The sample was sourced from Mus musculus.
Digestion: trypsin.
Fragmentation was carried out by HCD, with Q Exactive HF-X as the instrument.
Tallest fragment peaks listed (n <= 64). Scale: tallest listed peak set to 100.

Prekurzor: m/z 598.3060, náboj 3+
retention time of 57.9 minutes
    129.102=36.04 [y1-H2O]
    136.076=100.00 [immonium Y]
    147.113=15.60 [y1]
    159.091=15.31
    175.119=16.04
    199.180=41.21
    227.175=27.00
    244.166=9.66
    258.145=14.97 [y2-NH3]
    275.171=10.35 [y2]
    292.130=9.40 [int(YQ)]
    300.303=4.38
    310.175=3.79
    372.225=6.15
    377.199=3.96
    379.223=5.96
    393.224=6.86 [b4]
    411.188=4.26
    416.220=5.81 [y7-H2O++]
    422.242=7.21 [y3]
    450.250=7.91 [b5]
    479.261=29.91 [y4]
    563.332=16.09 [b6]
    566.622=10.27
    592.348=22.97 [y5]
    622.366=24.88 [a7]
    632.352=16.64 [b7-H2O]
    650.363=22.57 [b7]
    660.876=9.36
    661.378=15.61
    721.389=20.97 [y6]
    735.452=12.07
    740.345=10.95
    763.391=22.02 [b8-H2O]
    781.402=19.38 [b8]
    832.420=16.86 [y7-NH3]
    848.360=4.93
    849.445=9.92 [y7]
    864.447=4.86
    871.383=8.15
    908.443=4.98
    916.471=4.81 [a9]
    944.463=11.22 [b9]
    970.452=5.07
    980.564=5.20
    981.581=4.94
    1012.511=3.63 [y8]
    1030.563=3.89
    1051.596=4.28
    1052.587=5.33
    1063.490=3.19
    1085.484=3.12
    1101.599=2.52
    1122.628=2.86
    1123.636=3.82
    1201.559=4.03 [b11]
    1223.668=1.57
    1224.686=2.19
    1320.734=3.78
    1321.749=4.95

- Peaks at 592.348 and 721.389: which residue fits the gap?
  The spacing of 129.041 matches glutamate (E), whose residue mass is 129.043.

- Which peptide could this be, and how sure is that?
  1. AAIHGLSMYQEIGFQK: 0.99

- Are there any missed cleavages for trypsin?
  Zero missed sites.

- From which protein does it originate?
  DNA polymerase epsilon catalytic subunit A (Pole, Q9WVF7), residues 376 to 391 (shared; other genes: 1).